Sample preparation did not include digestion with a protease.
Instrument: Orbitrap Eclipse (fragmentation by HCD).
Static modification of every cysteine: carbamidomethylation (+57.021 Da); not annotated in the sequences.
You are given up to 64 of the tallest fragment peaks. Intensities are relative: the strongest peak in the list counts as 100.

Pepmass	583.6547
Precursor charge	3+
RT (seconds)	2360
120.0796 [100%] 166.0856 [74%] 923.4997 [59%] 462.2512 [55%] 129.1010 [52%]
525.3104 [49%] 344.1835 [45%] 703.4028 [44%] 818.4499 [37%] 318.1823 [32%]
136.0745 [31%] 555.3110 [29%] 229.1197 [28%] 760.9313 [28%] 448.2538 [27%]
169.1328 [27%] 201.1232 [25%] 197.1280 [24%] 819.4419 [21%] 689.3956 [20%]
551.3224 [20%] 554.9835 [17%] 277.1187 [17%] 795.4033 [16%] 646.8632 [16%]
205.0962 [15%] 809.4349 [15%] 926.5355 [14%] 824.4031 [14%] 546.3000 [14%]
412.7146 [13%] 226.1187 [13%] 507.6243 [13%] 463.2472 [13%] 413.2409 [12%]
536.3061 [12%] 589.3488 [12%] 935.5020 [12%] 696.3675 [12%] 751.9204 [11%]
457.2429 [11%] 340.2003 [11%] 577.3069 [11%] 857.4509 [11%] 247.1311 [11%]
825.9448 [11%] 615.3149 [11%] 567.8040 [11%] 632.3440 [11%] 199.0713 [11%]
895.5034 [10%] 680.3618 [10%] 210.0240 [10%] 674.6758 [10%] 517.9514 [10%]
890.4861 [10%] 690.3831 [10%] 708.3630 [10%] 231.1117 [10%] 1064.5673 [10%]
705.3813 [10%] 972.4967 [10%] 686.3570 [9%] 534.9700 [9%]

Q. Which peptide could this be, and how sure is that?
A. IDIDKTKVQNIHPVE
ID confidence: 99%

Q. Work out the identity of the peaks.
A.
462.2512  int(NIHP)
344.1835  y3+
703.4028  b12++
818.4499  y14++
229.1197  b2+
760.9313  y13++
201.1232  a2+
646.8632  y11++
809.4349  y14-H2O++
507.6243  y13+++
935.5020  y8+
751.9204  b13++
247.1311  y2+
708.3630  y6+